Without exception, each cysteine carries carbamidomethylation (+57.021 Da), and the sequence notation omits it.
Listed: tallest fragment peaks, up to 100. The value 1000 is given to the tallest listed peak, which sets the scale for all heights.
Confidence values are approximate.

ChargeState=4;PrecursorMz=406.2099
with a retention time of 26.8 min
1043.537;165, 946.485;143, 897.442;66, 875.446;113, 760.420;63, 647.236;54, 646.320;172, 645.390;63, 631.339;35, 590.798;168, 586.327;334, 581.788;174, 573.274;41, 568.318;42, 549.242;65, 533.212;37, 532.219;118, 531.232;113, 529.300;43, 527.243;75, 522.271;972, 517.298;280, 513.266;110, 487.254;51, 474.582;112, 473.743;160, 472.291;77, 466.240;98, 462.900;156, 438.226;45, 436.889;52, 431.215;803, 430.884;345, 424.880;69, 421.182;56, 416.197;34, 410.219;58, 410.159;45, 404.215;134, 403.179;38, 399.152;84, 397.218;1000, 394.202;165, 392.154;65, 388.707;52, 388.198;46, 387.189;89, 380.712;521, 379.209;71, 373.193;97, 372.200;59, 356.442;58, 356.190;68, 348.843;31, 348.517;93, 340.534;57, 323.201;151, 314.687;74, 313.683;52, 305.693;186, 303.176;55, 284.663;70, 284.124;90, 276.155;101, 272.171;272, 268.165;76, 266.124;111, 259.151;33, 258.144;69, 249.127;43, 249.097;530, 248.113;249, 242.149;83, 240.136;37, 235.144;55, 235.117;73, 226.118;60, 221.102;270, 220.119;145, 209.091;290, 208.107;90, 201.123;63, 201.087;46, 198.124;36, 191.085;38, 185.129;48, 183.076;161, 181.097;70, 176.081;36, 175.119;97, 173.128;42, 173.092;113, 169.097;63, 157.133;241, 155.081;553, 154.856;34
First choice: EAIQHPADDKLQEK
Reliability: 0.99
Molecular formula: C69H112N20O25 | Error: -0.2 ppm | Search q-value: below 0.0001 | Protein: CYFIP-related Rac1 interactor B isoform X1 (LOC103162975, A0A9J7K1S0) | Protein positions: 151-164 | Measured neutral mass: 1620.810 Da | Order taken from the database: E1-A2, E13-K14
Peak identities: y9++ = 522.27, y6++ = 380.71, y4 = 517.30, y10-H2O++ = 581.79, y11-NH3++ = 646.32, y10++ = 590.80, y10+++ = 394.20, y9 = 1043.54, b2-H2O = 183.08, y8++ = 473.74, y5++ = 323.20, y8 = 946.49, y3 = 404.22, a2 = 173.09, y7 = 875.45, y12+++ = 474.58, y9-H2O++ = 513.27, y2 = 276.16, y9+++ = 348.52, internal-PAD = 284.12, y3-NH3 = 387.19, internal-PADD = 399.15, internal-PADDK = 527.24, y5-NH3++ = 314.69, internal-IQH = 379.21, y2-H2O = 258.14, y12++++ = 356.19, y5 = 645.39, y6 = 760.42, y6-NH3++ = 372.20, y12++++ 13C = 356.44, internal-HPAD = 421.18, y11+++ = 436.89, b2 = 201.09, y7++ = 438.23, y4++ = 259.15

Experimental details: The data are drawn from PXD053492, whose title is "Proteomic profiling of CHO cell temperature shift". Sample origin: Cricetulus griseus. Conditions of this sample: strain: CHO-K1 (monoclonal antibody producing); material: cells; medium: SFM-II; treatment: temperature shift to 31 °C. Proteolysis: trypsin. The instrument was Orbitrap Eclipse, and the fragmentation method was HCD.